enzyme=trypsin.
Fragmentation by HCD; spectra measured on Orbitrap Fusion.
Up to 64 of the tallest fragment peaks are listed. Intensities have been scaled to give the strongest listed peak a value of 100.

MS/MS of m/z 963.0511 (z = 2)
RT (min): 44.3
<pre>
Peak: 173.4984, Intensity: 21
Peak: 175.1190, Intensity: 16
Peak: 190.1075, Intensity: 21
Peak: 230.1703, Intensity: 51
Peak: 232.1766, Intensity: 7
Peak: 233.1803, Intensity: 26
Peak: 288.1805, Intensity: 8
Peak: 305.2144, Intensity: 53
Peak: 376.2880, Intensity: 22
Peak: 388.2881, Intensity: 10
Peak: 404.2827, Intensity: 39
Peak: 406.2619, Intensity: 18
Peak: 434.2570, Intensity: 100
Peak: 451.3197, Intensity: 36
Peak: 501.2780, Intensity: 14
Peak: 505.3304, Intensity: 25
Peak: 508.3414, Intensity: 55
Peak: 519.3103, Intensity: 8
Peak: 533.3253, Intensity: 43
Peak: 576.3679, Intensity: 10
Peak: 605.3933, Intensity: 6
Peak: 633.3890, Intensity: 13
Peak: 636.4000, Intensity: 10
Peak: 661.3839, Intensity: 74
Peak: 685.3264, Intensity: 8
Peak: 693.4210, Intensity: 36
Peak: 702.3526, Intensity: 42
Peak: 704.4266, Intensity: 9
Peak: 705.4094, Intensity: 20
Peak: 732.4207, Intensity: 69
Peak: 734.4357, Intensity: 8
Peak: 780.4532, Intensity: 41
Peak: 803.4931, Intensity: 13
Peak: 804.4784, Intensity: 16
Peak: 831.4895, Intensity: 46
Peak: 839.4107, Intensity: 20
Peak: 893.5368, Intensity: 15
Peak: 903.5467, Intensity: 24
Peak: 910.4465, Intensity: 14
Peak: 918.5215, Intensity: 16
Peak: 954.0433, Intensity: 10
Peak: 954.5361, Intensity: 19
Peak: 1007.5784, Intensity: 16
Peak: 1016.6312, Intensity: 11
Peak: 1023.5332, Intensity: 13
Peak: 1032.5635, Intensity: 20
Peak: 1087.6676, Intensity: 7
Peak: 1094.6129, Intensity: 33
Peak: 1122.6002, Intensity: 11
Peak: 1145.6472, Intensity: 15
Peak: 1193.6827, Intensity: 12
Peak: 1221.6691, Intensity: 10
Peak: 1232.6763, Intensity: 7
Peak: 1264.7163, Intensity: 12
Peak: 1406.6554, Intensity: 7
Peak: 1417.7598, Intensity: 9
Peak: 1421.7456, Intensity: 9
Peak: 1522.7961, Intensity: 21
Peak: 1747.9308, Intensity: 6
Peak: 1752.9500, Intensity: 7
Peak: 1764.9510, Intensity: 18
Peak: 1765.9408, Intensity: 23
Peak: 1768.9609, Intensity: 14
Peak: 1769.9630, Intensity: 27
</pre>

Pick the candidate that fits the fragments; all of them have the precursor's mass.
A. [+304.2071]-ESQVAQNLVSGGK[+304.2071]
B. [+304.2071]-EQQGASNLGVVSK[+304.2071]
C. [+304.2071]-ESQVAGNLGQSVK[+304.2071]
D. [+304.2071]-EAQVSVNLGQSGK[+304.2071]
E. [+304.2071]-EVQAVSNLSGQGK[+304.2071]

Answer: E

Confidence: 99%
Peaks accounted for: 451.3197 -> y1, 508.3414 -> y2, 636.4000 -> y3, 693.4210 -> y4, 780.4532 -> y5, 893.5368 -> y6, 1007.5784 -> y7, 1094.6129 -> y8, 1193.6827 -> y9, 1264.7163 -> y10, 434.2570 -> b1, 533.3253 -> b2, 661.3839 -> b3, 732.4207 -> b4, 831.4895 -> b5, 918.5215 -> b6, 1032.5635 -> b7, 1145.6472 -> b8, 1232.6763 -> b9, 1417.7598 -> b11, 406.2619 -> a1, 505.3304 -> a2, 633.3890 -> a3, 704.4266 -> a4, 803.4931 -> a5, 954.0433 -> precursor-H2O++, 954.5361 -> precursor-NH3++, 305.2144 -> tag ion
Looks chimeric with: [+304.2071]-VTAEVVLAHPGGGSTAR (2+, m/z 963.54): 175.1190 -> y1, 576.3679 -> b3, 702.3526 -> y8, 705.4094 -> b4, 804.4784 -> b5, 839.4107 -> y9, 903.5467 -> b6, 910.4465 -> y10, 1016.6312 -> b7, 1023.5332 -> y11, 1087.6676 -> b8, 1122.6002 -> y12, 1221.6691 -> y13, 1421.7456 -> y15, 1522.7961 -> y16